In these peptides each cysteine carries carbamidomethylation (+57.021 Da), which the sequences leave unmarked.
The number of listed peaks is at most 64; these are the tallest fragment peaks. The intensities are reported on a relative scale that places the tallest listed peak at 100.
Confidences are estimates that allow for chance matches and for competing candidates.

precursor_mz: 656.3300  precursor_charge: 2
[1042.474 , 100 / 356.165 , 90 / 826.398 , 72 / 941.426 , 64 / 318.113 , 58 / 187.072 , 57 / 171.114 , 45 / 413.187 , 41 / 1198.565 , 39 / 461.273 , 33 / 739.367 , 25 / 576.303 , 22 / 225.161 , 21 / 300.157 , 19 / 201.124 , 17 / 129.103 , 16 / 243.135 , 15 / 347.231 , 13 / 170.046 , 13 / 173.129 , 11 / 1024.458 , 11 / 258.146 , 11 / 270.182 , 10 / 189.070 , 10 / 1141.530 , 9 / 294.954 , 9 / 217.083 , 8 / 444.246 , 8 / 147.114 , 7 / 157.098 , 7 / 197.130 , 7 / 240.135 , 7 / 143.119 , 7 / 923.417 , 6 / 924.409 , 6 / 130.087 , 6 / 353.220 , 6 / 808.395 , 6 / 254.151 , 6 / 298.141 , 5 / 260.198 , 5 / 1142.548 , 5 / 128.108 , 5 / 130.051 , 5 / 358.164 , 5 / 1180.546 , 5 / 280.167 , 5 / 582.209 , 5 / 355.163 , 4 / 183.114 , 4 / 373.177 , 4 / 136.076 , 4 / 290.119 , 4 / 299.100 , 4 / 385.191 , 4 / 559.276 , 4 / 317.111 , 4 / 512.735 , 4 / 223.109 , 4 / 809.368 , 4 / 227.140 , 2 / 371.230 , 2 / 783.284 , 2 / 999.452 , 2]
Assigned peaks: y(1)-H2O = 129.103 | y(1)-NH3 = 130.087 | Imm-Y = 136.076 | a(2) = 143.119 | y(1) = 147.114 | GV internal = 157.098 | b(2) = 171.114 | VT-CO internal = 173.129 | VT-H2O internal = 183.114 | VT internal = 201.124 | TD internal = 217.083 | GVT-H2O internal = 240.135 | GVT internal = 258.146 | y(2) = 260.198 | b(3) = 270.182 | DNS-H2O internal = 299.100 | DNS internal = 317.111 | y(3) = 347.231 | b(4)-H2O = 353.220 | b(4) = 371.230 | GVTD internal = 373.177 | y(4)-NH3 = 444.246 | y(4) = 461.273 | y(9)-H2O^2 = 512.735 | y(5)-NH3 = 559.276 | y(5) = 576.303 | y(6) = 739.367 | y(7)-H2O = 808.395 | y(7)-NH3 = 809.368 | y(7) = 826.398 | y(8)-H2O = 923.417 | y(8) = 941.426 | y(9)-H2O = 1024.458 | y(9) = 1042.474 | y(11)-H2O = 1180.546 | y(11) = 1198.565
Candidate: IGVTDSYDNSLK
Posterior probability: 0.99
Next best: none found
Elemental formula: C56H90N14O22
Calculated monoisotopic mass: 1310.6354 Da
Bonds covered: 11 of 11
From protein: E3 ubiquitin-protein ligase TRIM32 (TRIM32, Q13049)
Position in protein: 442-453
Organism: Homo sapiens
Neutral mass: 1310.645 Da
Residues whose order the peaks leave open: none

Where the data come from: Organism: Homo sapiens. Precursors were fragmented using HCD.